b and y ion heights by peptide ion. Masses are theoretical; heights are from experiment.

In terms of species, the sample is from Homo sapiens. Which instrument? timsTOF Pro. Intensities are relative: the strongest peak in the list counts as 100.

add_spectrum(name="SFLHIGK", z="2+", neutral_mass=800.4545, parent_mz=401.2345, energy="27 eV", peakList=[(204.134, 51, "y(2)"), (317.218, 53, "y(3)"), (454.277, 59, "y(4)"), (485.251, 68, "b(4)"), (567.361, 100, "y(5)"), (714.430, 75, "y(6)")])

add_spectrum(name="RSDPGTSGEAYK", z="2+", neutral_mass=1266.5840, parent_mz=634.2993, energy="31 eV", peakList=[(359.167, 91, "b(3)"), (381.213, 70, "y(3)"), (614.289, 100, "b(6)"), (758.343, 48, "b(8)"), (887.385, 45, "b(9)"), (909.431, 40, "y(9)"), (958.422, 74, "b(10)"), (1121.486, 46, "b(11)")])

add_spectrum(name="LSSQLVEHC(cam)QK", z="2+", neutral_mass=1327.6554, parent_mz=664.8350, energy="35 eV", peakList=[(275.171, 43, "y(2)"), (416.214, 100, "b(4)"), (529.298, 38, "b(5)"), (572.261, 41, "y(4)"), (701.304, 13, "y(5)"), (800.372, 23, "y(6)"), (913.456, 19, "y(7)"), (1041.515, 27, "y(8)"), (1128.547, 5, "y(9)"), (1215.579, 24, "y(10)")])

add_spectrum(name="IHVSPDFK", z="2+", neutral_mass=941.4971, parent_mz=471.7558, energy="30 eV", peakList=[(251.150, 54, "b(2)"), (350.219, 39, "b(3)"), (409.208, 100, "y(3)"), (437.251, 43, "b(4)"), (506.261, 62, "y(4)"), (593.293, 40, "y(5)"), (692.361, 46, "y(6)"), (829.420, 25, "y(7)")])

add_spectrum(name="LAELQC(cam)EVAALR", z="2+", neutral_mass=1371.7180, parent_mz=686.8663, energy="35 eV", peakList=[(314.171, 5, "b(3)"), (430.277, 35, "y(4)"), (529.346, 23, "y(5)"), (658.388, 40, "y(6)"), (715.344, 16, "b(6)"), (818.419, 76, "y(7)"), (943.455, 37, "b(8)"), (946.477, 48, "y(8)"), (1059.562, 100, "y(9)"), (1259.641, 12, "y(11)")])

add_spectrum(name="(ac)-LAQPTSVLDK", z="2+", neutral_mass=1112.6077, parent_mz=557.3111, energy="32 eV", peakList=[(227.139, 77, "b(2)"), (375.224, 26, "y(3)"), (452.250, 100, "b(4)"), (474.292, 64, "y(4)"), (640.330, 73, "b(6)"), (662.372, 63, "y(6)"), (739.398, 87, "b(7)"), (967.509, 18, "b(9)")])

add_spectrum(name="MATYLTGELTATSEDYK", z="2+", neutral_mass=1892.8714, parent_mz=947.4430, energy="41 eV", peakList=[(304.133, 100, "b(3)"), (310.176, 38, "y(2)"), (467.196, 46, "b(4)"), (554.246, 49, "y(4)"), (580.280, 31, "b(5)"), (641.278, 46, "y(5)"), (681.328, 32, "b(6)"), (742.325, 41, "y(6)"), (813.362, 25, "y(7)"), (867.392, 24, "b(8)"), (914.410, 75, "y(8)"), (980.476, 20, "b(9)"), (1027.494, 38, "y(9)"), (1081.523, 50, "b(10)"), (1156.537, 37, "y(10)"), (1213.558, 38, "y(11)"), (1253.608, 35, "b(12)"), (1314.606, 39, "y(12)"), (1340.640, 11, "b(13)")])

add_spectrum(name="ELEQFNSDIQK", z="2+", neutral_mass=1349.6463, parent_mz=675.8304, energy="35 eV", peakList=[(243.134, 86, "b(2)"), (372.177, 69, "b(3)"), (503.282, 93, "y(4)"), (590.314, 48, "y(5)"), (704.357, 100, "y(6)"), (851.426, 62, "y(7)"), (979.484, 53, "y(8)"), (1108.527, 69, "y(9)")])

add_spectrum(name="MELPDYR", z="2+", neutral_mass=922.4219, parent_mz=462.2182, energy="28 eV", peakList=[(261.090, 63, "b(2)"), (338.182, 36, "y(2)"), (453.209, 95, "y(3)"), (550.262, 100, "y(4)"), (663.346, 69, "y(5)"), (792.389, 44, "y(6)")])